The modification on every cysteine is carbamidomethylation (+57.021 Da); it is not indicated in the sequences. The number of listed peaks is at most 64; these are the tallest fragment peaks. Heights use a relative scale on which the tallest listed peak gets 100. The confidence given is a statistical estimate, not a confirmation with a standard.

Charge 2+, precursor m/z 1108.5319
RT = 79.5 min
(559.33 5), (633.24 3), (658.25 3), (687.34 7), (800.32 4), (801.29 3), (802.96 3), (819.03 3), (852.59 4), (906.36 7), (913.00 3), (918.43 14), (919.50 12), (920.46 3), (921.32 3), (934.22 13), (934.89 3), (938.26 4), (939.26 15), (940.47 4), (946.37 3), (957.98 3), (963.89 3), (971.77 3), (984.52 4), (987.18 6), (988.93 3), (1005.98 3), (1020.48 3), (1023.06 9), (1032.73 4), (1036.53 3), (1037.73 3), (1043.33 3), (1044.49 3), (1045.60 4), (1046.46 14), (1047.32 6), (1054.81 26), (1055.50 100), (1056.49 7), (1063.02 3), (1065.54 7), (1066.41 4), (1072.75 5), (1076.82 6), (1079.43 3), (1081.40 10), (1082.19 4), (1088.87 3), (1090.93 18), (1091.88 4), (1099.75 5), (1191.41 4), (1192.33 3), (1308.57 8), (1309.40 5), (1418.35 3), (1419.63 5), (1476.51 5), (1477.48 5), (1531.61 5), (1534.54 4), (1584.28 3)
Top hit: IEYLGGCVNEM(+31.99)PYVLAVEK
Est. probability: 0.40
Alternatives: anything else - 0.60
Fragment ions: 559.33 = y5; 633.24 = b6; 658.25 = y6; 918.43 = y8; 1081.40 = y9

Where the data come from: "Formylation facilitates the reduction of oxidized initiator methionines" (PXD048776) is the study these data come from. The sample analysed here came from Escherichia coli. Sample details: method: C18 nanoLC, Orbitrap Fusion Lumos, positive mode, DDA CID. Protease for the digest: trypsin. Frag. method: CID. The fragment scans are low resolution (about ±0.5 m/z).